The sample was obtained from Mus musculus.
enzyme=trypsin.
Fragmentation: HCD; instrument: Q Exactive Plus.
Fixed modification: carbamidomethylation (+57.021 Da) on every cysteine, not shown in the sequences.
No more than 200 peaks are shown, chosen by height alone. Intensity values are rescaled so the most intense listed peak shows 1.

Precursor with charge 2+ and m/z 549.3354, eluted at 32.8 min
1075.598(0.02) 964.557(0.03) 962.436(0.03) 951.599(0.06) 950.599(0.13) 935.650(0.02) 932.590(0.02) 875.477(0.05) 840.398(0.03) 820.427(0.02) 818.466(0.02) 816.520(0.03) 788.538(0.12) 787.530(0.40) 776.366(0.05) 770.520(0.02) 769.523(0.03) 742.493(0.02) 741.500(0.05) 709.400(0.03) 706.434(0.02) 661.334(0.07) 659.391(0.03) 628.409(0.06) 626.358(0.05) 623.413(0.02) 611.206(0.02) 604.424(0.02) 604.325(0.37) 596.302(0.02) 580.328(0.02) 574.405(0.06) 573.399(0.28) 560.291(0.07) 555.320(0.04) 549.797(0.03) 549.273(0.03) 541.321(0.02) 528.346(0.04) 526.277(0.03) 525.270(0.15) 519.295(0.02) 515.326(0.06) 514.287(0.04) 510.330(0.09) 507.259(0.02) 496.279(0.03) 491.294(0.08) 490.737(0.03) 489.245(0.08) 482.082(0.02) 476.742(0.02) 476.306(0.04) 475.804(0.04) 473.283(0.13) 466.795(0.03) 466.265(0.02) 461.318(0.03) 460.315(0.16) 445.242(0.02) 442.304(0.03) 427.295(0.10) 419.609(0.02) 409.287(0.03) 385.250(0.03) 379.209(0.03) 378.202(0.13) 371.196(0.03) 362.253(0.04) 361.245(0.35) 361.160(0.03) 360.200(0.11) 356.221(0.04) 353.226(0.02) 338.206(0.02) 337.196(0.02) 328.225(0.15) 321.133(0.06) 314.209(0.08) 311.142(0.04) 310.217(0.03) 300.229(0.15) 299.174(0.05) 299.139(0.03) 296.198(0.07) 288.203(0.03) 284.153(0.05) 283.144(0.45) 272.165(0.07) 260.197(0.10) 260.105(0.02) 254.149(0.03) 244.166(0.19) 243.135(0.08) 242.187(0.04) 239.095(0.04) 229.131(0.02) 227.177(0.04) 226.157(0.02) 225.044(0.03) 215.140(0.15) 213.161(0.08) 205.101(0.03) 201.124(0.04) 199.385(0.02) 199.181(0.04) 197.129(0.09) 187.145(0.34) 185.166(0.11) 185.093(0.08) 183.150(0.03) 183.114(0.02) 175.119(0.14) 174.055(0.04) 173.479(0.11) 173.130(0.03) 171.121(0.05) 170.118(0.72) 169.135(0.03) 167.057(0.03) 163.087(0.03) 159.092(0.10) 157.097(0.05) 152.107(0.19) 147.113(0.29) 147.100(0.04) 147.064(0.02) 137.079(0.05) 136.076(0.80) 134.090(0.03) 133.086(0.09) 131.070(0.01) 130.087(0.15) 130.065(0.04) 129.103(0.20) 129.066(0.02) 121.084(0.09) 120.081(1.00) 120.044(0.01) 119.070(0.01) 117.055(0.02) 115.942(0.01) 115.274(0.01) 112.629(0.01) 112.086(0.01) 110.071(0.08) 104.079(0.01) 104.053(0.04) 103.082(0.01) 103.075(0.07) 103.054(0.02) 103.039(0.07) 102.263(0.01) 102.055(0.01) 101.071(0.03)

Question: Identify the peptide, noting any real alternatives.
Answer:
- FYK[+86.0368]LVTLK (prob. 90%)

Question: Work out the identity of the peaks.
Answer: 120.081 -> imm. F, 136.076 -> imm. Y, 283.144 -> a2, 787.530 -> y6, 361.245 -> y3, 187.145 -> int TL-CO, 147.113 -> y1, 573.399 -> y5, 129.103 -> y1-H2O, 460.315 -> y4, 300.229 -> int K[+86.0368]L-CO, 328.225 -> int K[+86.0368]L, 215.140 -> int TL, 525.270 -> b3, 130.087 -> y1-NH3, 950.599 -> y7, 378.202 -> int YK[+86.0368], 788.538 -> y6 isotope, 185.166 -> int LV-CO, 427.295 -> int K[+86.0368]LV, 260.197 -> y2, 197.129 -> int TL-H2O, 121.084 -> imm. F isotope, 314.209 -> int LVT, 213.161 -> int LV, 296.198 -> int LVT-H2O, 574.405 -> y5 isotope, 951.599 -> y7 isotope, 137.079 -> imm. Y isotope, 476.306 -> y7 2+ isotope, 311.142 -> b2, 201.124 -> int VT, 475.804 -> y7 2+, 242.187 -> y2-H2O, 461.318 -> y4 isotope, 769.523 -> y6-H2O, 442.304 -> y4-H2O, 526.277 -> b3 isotope, 466.795 -> y7-H2O 2+, 379.209 -> int YK[+86.0368] isotope, 173.130 -> int VT-CO, 507.259 -> b3-H2O, 770.520 -> y6-H2O isotope, 932.590 -> y7-H2O, 183.114 -> int VT-H2O

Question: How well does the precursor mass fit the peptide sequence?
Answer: The error is +2.7 ppm, given a calculated m/z of 549.3339.